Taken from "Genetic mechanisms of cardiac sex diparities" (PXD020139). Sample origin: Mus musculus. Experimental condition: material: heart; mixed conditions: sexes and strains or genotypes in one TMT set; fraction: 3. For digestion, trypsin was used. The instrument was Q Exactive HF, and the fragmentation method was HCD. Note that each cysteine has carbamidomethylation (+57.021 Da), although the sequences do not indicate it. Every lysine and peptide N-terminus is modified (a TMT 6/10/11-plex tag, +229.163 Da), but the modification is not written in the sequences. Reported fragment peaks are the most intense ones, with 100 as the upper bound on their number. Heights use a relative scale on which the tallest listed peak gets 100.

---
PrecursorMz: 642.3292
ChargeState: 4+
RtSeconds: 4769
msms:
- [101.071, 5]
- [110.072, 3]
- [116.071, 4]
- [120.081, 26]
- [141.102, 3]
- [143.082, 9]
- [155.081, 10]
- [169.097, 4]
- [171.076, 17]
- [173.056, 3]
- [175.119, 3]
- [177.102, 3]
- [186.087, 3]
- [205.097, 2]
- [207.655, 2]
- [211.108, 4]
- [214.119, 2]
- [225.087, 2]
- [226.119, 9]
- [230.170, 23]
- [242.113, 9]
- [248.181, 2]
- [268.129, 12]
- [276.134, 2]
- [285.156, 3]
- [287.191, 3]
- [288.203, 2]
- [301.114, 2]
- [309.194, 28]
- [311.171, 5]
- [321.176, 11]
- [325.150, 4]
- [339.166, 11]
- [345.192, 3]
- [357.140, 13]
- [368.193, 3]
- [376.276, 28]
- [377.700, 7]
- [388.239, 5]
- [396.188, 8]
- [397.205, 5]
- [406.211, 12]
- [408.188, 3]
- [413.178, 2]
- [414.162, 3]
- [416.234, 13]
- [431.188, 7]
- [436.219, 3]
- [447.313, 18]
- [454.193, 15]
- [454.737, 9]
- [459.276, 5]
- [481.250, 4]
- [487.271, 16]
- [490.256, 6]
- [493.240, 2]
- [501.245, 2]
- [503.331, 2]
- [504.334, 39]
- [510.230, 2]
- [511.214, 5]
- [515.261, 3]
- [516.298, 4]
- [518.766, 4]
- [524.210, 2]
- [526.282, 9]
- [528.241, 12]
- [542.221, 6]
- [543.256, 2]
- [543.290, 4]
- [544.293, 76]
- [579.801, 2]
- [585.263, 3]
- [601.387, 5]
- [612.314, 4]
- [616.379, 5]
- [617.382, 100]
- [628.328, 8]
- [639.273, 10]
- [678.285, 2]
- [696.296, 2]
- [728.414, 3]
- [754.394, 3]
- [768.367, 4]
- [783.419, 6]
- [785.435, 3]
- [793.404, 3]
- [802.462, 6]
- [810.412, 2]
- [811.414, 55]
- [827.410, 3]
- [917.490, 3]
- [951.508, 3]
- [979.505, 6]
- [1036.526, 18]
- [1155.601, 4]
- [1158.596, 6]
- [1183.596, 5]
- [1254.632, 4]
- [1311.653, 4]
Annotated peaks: y1 +K 376.276 | y2 +A 447.313 | y3 +G 504.334 | y4 +P[+15.9949] 617.382 | y4++ 309.194 | y6 +GQ 802.462 | y7 +D 917.490 | y10 +P[+15.9949]GA 1158.596 | y10++ 579.801 | y11++ +P 628.328 | b1 +G 287.191 | b2 +E 416.234 | b3 +A 487.271 | b4 +G 544.293 | b6 +PP[+15.9949] 754.394 | b7 +G 811.414 | b9 +PA 979.505 | b10 +G 1036.526 | b11 +F 1183.596 | b12 +A 1254.632 | b13 +G 1311.653 | y5-NH3 728.414 | y6-NH3 785.435 | b4-H2O 526.282 | b7-H2O 793.404 | a2 388.239 | a3 459.276 | a4 516.298 | a7 783.419 | a9 951.508 | a11 1155.601 | PA-CO internal 141.102 | P[+15.9949]G-CO internal 143.082 | GP internal 155.081 | PA internal 169.097 | P[+15.9949]G internal 171.076 | DG internal 173.056 | GF-CO internal 177.102 | GQ internal 186.087 | GF internal 205.097 | PP[+15.9949] internal 211.108 | QP[+15.9949]-CO internal 214.119 | AGP internal 226.119 | QP[+15.9949] internal 242.113 | GPP[+15.9949] internal 268.129 | AGF internal 276.134 | DGQ internal 301.114 | GPP[+15.9949]G internal 325.150 | AGPP[+15.9949] internal 339.166 | P[+15.9949]GAD internal 357.140 | P[+15.9949]GPAG internal 396.188 | DGQP[+15.9949] internal 414.162 | PP[+15.9949]GPA internal 436.219 | PP[+15.9949]GAD internal 454.193 | PP[+15.9949]GPAG internal 493.240 | PAGFAG internal 501.245 | PP[+15.9949]GADG internal 511.214 | P[+15.9949]GADGQ internal 542.221 | P[+15.9949]GPAGF internal 543.256 | Imm-Q 101.071 | Imm-F 120.081 | whole tag 230.170
First choice: GEAGPP[+15.9949]GPAGFAGPP[+15.9949]GADGQP[+15.9949]GAK
Reliability: moderate, 75%
Runners-up: none of these [very low, 25%]
Precursor neutral mass: 2565.288 Da